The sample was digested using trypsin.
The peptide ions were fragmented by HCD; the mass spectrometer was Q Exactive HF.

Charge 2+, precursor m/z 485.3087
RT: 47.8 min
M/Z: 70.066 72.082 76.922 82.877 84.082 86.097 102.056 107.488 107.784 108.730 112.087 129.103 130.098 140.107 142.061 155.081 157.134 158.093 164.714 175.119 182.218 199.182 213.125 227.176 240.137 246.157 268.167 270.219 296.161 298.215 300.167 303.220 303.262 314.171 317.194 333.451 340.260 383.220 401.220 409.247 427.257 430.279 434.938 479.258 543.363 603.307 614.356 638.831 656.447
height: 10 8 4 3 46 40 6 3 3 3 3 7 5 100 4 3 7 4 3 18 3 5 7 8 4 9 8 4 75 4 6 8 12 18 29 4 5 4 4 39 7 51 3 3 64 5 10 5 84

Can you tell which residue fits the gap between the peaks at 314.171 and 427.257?
With a residue mass of 113.084, leucine or isoleucine (L/I) matches the gap of 113.086.

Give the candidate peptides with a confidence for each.
EK(prop)LLLAAR, probability 0.90

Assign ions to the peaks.
y6 = 656.447, b2-H2O = 296.161, y5 = 543.363, y4 = 430.279, imm(L/I) = 86.097, b3-H2O = 409.247, y3 = 317.194, y1 = 175.119, b2 = 314.171, y2 = 246.157, LL internal = 227.176, b3 = 427.257, a1 = 102.056, y3-NH3 = 300.167, LLL internal = 340.260, LL-CO internal = 199.182, K(prop)L-CO internal = 270.219, y1-NH3 = 158.093, K(prop)L internal = 298.215, imm(R-NH3) = 112.087

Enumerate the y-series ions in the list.
y1, y2, y3, y4, y5 and y6.